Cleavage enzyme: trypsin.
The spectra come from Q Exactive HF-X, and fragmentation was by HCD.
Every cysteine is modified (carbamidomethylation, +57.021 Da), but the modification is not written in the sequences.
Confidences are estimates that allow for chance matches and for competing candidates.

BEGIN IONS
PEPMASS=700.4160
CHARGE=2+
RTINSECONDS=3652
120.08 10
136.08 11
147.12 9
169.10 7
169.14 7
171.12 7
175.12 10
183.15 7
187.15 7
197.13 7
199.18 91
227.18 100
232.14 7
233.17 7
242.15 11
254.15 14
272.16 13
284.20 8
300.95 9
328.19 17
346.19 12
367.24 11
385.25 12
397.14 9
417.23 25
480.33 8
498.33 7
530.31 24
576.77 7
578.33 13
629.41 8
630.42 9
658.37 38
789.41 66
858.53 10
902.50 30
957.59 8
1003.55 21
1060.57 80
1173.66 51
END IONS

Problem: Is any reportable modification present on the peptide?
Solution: Modifications to report: none.

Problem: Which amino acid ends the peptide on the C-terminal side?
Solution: R = arginine.

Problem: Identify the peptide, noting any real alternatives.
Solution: ILIGTLMQIANGR (almost certain, 99%)

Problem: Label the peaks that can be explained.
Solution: 175.12 is y1, 232.14 is y2, 346.19 is y3, 417.23 is y4, 530.31 is y5, 658.37 is y6, 789.41 is y7, 902.50 is y8, 1003.55 is y9, 1060.57 is y10, 1173.66 is y11, 227.18 is b2, 498.33 is b5, 578.33 is y11-H2O^2, 480.33 is b5-H2O, 199.18 is a2, 171.12 is internal-IG, 242.15 is internal-QI, 254.15 is internal-IGT-H2O, 272.16 is internal-IGT, 284.20 is internal-LIG, 385.25 is internal-LIGT

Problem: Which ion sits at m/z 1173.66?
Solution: The ion y11 accounts for m/z 1173.66: the last 11 residues (IGTLMQIANGR), charge 1+.